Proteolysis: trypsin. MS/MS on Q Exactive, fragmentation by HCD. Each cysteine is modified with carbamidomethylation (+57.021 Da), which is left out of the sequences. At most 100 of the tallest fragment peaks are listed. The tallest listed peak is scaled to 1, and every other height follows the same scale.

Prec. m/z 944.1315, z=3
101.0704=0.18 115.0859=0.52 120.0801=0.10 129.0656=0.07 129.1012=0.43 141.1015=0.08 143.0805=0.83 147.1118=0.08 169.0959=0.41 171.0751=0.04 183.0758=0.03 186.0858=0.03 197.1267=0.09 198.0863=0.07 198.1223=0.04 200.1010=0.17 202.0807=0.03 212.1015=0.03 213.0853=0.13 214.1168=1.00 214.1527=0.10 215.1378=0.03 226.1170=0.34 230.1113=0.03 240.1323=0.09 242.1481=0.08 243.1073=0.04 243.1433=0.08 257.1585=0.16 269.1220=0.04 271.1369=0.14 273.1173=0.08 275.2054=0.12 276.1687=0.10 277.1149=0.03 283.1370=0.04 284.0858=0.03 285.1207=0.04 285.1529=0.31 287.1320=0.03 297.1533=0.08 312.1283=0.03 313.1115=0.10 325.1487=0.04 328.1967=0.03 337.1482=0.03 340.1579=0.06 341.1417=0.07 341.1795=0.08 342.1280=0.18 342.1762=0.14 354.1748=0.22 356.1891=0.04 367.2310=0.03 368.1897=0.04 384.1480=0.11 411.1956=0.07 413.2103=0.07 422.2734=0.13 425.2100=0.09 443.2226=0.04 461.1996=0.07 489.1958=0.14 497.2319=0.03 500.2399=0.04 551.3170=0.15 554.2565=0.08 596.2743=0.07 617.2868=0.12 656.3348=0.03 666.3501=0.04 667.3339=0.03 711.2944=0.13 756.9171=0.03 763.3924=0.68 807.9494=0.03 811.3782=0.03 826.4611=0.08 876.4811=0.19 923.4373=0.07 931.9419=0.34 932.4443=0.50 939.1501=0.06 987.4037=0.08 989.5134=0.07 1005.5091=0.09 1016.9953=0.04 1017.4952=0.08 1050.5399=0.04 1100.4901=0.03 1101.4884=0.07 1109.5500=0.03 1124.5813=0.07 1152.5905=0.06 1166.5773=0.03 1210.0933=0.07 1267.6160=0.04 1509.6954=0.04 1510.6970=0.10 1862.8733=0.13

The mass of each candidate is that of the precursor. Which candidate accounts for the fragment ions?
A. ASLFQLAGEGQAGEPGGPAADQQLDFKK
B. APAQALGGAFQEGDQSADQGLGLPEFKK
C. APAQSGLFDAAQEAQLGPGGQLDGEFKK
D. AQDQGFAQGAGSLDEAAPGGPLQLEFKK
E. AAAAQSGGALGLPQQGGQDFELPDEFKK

The answer is AAAAQSGGALGLPQQGGQDFELPDEFKK, option E. Count of matched b and y ions: 3 for A, 8 for B, 7 for C, 5 for D and 18 for E.

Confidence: almost certain, 99%
Peaks accounted for:
- Imm-Q, 101.0704
- a2, 115.0859
- Imm-F, 120.0801
- internal GA, 129.0656
- y1-H2O, 129.1012
- b2, 143.0805
- y1, 147.1118
- internal QG, 186.0858
- internal PQ-CO, 198.1223
- internal AQ, 200.1010
- internal SGG, 202.0807
- internal PD, 213.0853
- b3, 214.1168
- internal PQ, 226.1170
- internal GAL, 242.1481
- internal QGG, 243.1073
- a4, 257.1585
- internal AQS-H2O, 269.1220
- internal AAQ, 271.1369
- internal QSG, 273.1173
- y2, 275.2054
- internal FK, 276.1687
- internal FE, 277.1149
- b4, 285.1529
- internal AQS, 287.1320
- internal PDE, 342.1280
- internal AAAQ, 342.1762
- internal PQQ, 354.1748
- internal PQQG, 411.1956
- b5, 413.2103
- y3, 422.2734
- internal PDEF, 489.1958
- b6, 500.2399
- y4, 551.3170
- b8-H2O, 596.2743
- internal PDEFK, 617.2868
- y6, 763.3924
- y7, 876.4811
- y16-NH3++, 923.4373
- y16++, 931.9419
- y16++ iso1, 932.4443
- y8, 1005.5091
- y18++, 1016.9953
- y18++ iso1, 1017.4952
- y9, 1152.5905
- y10, 1267.6160
- y13, 1509.6954
- y16, 1862.8733